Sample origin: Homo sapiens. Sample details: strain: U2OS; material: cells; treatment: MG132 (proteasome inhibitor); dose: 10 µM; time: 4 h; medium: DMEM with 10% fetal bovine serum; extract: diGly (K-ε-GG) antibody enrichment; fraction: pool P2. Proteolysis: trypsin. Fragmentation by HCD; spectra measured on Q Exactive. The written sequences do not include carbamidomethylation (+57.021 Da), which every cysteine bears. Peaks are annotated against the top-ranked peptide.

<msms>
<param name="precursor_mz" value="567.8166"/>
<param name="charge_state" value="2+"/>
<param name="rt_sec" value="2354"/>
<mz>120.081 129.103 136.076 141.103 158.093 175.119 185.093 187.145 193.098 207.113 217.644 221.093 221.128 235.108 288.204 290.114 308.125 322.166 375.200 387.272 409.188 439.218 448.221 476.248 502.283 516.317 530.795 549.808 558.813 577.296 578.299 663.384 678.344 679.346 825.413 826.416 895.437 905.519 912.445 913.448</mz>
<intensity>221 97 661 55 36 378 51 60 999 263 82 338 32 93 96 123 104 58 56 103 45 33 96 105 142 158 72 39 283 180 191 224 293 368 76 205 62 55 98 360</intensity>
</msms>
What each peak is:
175.119 → y1
558.813 → p-H2O(2+)
663.384 → y5
120.081 → immonium F
516.317 → y4
387.272 → y3
288.204 → y2
905.519 → y6
158.093 → y1-NH3
ID: QTK[+114.0429]FEVLR
Probability correct: 0.99
Chemical formula: C50H83N15O15
Error: -0.6 ppm
Matched intensity: 22%
Bond coverage: 6 of 7
Protein: Origin recognition complex subunit 3 (ORC3, Q9UBD5)
Taxon: Homo sapiens
Residues the ladder does not order: Q1-T2
Looks chimeric with: GYSFTTTAER/2 at m/z 566.77, with b2 221.093, b3 308.125, y3 375.200, y4 476.248, y5 577.296, y6 678.344, y7 825.413, y8 912.445